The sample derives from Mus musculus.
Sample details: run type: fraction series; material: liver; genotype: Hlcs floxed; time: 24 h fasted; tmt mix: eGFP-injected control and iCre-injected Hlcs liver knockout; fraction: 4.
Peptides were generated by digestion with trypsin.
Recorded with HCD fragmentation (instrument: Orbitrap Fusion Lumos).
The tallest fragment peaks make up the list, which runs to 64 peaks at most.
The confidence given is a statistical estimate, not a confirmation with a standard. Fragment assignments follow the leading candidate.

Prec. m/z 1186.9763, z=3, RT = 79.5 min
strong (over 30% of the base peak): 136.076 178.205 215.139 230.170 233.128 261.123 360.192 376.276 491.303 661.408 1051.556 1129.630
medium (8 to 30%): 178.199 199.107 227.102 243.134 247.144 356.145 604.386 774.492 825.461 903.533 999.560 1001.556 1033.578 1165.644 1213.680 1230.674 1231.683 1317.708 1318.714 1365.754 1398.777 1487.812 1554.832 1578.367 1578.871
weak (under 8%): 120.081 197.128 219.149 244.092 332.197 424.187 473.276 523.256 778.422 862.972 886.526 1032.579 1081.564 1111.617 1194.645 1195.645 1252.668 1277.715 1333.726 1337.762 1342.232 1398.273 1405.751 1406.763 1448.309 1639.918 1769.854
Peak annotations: 376.276 is y1, 1129.630 is y8, 215.139 is a2, 661.408 is y4, 261.123 is internal-YP, 136.076 is Y immonium, 230.170 is whole tag, 233.128 is internal-YP-28, 360.192 is internal-PYV, 491.303 is y2, 774.492 is y5, 1318.714 is y10 M+1, 1317.708 is y10, 227.102 is internal-PE, 903.533 is y6, 604.386 is y3, 243.134 is b2, 356.145 is internal-PEE, 199.107 is internal-PT, 1231.683 is y9 M+1, 1230.674 is y9, 1487.812 is y12, 1033.578 is y7 M+1, 473.276 is internal-PYVI, 424.187 is internal-YPY, 1032.579 is y7, 523.256 is internal-YPYV, 244.092 is internal-NE, 1111.617 is y8-18
Call: EIYPYVIQELRPTLNELGISTPEELGLDK(tmt)
Confidence in the match: fairly confident
Calculated mass: 3557.9072 Da; Error: -0.0 ppm; Bond coverage: 12 of 28; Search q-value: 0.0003; Protein's organism: Mus musculus; Observed mass: 3557.907 Da; Stretches of unproven order: E1-I2, Y3-L17, G18-I19